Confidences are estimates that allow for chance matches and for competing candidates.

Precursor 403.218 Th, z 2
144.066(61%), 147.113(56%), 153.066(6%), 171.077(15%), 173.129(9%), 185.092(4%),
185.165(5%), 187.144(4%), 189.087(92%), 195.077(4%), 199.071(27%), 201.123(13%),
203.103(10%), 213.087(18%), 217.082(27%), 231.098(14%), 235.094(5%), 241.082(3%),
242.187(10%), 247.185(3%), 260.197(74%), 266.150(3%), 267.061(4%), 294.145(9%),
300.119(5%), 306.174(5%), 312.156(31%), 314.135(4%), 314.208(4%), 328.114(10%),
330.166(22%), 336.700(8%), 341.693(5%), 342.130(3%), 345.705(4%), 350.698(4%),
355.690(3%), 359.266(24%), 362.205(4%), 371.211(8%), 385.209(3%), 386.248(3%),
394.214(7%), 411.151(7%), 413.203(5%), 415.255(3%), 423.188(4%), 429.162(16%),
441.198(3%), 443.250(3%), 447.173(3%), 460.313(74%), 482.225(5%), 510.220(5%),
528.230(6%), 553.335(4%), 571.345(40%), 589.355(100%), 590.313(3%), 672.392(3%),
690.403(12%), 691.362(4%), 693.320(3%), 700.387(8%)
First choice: DTETVLK
Conf.: 0.99
Mods: none
Formula: C34H60N8O14
Bonds covered: 6 of 6
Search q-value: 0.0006
From protein: ADP-ribosylation factor GTPase-activating protein 3 (ARFGAP3, Q9NP61)
Species: Homo sapiens
Neutral mass: 804.421 Da
Ion assignments:
y1	147.113
TV-CO internal	173.129
a2	189.087
b2-H2O	199.071
TV internal	201.123
TE-CO internal	203.103
TE-H2O internal	213.087
b2	217.082
TE internal	231.098
y2-H2O	242.187
y2	260.197
ETV-H2O internal	312.156
TVL internal	314.208
b3-H2O	328.114
ETV internal	330.166
y6-H2O^2	336.700
y6^2	345.705
y3	359.266
prec-H2O^2	394.214
b4-H2O	429.162
ETVL internal	443.250
b4	447.173
y4	460.313
b5-H2O	528.230
y5-H2O	571.345
y5	589.355
y6-H2O	672.392
y6	690.403

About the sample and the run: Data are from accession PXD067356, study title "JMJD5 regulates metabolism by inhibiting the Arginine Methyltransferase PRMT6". The study's record names Homo sapiens and Mus musculus. Experimental condition: genotype: JMJD5 catalytically dead mutant. The proteins had been digested by trypsin. Acquired on Orbitrap Fusion Lumos with HCD.